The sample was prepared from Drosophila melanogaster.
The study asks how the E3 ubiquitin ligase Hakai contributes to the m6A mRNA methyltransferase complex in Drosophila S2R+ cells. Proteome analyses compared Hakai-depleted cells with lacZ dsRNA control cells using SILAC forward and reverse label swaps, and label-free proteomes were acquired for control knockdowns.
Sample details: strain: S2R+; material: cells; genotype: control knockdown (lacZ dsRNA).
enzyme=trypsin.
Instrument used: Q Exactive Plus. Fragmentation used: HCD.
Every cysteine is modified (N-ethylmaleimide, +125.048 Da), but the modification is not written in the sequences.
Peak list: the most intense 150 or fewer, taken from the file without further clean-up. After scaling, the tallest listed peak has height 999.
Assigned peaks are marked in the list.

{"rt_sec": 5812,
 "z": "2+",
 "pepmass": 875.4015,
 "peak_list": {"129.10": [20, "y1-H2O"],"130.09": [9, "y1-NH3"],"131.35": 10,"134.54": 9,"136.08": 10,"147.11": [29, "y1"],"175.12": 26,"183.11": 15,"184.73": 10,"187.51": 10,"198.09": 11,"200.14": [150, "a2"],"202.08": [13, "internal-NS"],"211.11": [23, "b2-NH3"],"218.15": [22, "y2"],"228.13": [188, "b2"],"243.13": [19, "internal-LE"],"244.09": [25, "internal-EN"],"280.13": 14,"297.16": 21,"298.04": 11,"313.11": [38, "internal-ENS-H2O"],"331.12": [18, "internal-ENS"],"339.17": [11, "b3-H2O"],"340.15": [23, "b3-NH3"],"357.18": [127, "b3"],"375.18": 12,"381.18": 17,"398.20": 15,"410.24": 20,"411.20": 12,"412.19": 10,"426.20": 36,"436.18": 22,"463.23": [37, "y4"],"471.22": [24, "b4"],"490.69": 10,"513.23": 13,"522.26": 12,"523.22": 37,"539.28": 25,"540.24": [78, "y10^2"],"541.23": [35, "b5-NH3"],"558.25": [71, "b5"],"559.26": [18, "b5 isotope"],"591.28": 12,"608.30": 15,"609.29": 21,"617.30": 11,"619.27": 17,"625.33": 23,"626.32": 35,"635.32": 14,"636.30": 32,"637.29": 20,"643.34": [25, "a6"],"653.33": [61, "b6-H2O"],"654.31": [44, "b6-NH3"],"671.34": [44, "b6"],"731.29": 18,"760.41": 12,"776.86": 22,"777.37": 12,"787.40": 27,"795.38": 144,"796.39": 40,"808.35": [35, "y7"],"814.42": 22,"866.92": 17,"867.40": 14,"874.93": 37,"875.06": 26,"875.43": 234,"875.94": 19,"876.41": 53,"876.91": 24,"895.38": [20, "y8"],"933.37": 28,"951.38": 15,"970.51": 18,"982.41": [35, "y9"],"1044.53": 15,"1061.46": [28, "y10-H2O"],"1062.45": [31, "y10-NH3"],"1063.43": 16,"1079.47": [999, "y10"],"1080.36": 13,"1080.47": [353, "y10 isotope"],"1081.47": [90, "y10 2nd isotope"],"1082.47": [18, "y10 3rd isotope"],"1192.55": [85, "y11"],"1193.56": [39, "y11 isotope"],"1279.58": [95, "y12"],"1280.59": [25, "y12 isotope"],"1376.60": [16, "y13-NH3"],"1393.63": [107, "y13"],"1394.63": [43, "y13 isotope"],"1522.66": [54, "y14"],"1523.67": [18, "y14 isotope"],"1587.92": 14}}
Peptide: NLENSLPSSSEENMAK (prob. 0.99)
Mods: none
Molecular formula: C70H116N20O30S
Calculated monoisotopic mass: 1748.7887 Da
Matched intensity: 69%
Cleavages seen: 11 of 15
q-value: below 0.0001
Protein: NAD(+) hydrolase sarm1 (Sarm, Q6IDD9)
Precursor neutral mass: 1748.788 Da
Stretches of unproven order: N1-L2, S10-E12, N13-M14